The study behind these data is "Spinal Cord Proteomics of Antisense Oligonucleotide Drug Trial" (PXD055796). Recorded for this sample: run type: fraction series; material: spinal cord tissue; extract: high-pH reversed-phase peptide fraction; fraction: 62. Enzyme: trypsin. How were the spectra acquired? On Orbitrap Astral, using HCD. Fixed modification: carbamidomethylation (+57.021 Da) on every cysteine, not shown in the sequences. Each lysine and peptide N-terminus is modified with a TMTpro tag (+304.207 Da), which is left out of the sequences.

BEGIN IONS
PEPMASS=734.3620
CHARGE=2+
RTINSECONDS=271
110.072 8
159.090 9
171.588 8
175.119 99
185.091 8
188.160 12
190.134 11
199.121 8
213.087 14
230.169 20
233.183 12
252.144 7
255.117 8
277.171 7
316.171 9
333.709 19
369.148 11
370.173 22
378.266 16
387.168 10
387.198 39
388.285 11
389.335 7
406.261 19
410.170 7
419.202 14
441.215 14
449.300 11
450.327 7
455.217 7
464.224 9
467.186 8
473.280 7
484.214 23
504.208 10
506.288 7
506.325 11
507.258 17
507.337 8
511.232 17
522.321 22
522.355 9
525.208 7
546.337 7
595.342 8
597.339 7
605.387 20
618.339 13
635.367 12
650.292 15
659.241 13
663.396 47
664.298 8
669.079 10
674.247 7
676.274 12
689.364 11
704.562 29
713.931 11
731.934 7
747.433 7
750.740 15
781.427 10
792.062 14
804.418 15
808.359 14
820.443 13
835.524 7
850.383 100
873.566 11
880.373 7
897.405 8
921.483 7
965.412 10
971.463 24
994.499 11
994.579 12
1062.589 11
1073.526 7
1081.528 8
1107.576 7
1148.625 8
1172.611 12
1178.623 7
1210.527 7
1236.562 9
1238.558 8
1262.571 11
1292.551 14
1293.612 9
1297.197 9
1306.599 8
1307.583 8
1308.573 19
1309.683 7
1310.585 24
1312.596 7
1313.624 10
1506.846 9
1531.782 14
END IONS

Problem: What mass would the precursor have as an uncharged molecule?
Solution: It comes to 1466.709 Da, via (m/z − 1.00728) × 2.

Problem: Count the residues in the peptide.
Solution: Residues: 9.

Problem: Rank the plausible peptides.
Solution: TPDWYNPDR (prob. 0.99)

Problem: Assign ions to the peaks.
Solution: 175.119 [y1]; 387.198 [y3]; 664.298 [y5]; 850.383 [y6]; 965.412 [y7]; 406.261 [b1]; 618.339 [b3]; 804.418 [b4]; 1081.528 [b6]; 1293.612 [b8]; 370.173 [y3-NH3]; 484.214 [y4-NH3]; 378.266 [a1]; 676.274 [int(PDWYN)]; 159.090 [W immonium]

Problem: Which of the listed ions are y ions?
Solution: y1, y3, y5, y6 and y7.

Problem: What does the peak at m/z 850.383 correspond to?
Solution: m/z 850.383 represents y6, namely the last 6 residues (WYNPDR), charge 1+.

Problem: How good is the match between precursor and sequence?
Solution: Calculated m/z: 734.3630; error: -1.4 ppm.